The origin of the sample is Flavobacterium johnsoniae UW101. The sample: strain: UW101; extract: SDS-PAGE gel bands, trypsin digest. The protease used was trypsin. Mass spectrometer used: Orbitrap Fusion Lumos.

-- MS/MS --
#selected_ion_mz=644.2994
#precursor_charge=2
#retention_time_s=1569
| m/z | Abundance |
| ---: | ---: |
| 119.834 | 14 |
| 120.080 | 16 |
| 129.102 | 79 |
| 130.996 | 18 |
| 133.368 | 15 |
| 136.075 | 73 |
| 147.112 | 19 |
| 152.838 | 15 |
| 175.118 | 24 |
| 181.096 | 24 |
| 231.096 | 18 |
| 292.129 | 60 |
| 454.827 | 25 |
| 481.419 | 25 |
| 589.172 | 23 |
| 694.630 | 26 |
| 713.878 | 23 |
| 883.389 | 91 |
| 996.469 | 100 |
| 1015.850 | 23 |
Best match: YQLSQSEYNR - 90%
Monoisotopic mass: 1286.5891 Da
Error: -3.8 ppm
Bond coverage: 3 of 9
Protein match: Efflux transporter, RND family, MFP subunit (Fjoh_3932, A5FCY2)
Position in protein: 125-134
Precursor neutral mass: 1286.584 Da
Order not shown by the fragments: Y1-Q2, S4-N9
Peak identities:
* 136.075 = Y immonium
* 175.118 = y1
* 292.129 = b2
* 883.389 = y7
* 996.469 = y8